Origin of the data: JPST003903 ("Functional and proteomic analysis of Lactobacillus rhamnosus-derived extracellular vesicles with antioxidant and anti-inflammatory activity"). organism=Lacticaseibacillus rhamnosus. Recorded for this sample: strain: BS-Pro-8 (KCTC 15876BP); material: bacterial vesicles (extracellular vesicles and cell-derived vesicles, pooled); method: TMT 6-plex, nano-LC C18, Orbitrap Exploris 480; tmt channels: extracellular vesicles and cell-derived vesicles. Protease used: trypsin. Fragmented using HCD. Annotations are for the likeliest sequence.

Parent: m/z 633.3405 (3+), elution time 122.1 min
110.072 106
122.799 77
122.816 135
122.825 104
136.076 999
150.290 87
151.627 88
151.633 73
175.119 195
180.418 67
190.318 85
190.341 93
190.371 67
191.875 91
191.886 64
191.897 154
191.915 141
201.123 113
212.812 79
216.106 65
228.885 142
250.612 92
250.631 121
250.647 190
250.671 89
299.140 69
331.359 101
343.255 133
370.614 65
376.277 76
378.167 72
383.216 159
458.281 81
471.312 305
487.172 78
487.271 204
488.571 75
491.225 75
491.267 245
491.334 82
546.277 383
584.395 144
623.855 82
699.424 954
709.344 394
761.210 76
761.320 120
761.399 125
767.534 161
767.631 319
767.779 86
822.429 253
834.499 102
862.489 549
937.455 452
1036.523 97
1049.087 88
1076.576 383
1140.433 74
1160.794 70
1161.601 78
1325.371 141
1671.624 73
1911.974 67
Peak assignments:
- 175.119: y1 +R
- 383.216: y3 +AH
- 546.277: y4 +Y
- 709.344: y5 +Y
- 822.429: y6 +I
- 937.455: y7 +D
- 1036.523: y8 +V
- 343.255: b1 +[+229.1629]-L
- 471.312: b2 +Q
- 584.395: b3 +L
- 699.424: b4 +D
- 862.489: b5 +Y
- 1076.576: b7 +VD
- 834.499: a5
- 378.167: int. DYV
- 110.072: imm(H)
- 136.076: imm(Y)
Top candidate: [+229.1629]-LQLDYVDIYYAHR, probability 0.99
PTMs: a TMT 6/10/11-plex tag on the N-terminus
Formula: C86[13C]4H133N20[15N]O24
Calculated monoisotopic mass: 1896.9937 Da
Explained intensity: 54%
Measured neutral mass: 1897.000 Da